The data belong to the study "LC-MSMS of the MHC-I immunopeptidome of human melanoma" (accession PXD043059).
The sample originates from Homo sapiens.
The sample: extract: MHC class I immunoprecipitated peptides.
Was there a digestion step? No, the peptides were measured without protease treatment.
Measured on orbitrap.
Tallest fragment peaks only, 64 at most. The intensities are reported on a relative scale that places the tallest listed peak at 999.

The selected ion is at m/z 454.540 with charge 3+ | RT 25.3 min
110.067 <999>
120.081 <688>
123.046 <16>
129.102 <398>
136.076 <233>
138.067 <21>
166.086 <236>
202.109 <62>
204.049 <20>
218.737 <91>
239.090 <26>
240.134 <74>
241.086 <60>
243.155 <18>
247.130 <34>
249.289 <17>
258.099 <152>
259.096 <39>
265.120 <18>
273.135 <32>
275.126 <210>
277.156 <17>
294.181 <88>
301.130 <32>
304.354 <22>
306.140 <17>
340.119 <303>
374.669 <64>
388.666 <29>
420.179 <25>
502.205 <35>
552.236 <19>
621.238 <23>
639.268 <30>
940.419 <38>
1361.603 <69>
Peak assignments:
166.086,y1
294.181,y2
275.126,b2
138.067,b2++
552.236,b4
639.268,b5
388.666,b6++
277.156,y2-NH3
420.179,b3-H2O
247.130,a2
1361.603,precursor
502.205,internal HYNS
120.081,immonium F
136.076,immonium Y
Candidate: HHYNSHYEKF (confident)
Mods: none; Molecular formula: C63H80N18O17; Theoretical neutral mass: 1360.5949 Da; Bonds covered: 6 of 9; Source protein: Astrotactin-2 (ASTN2, O75129); Protein positions: 1238-1247; Precursor neutral mass: 1360.598 Da; Order not shown by the fragments: Y3-N4, Y7-E8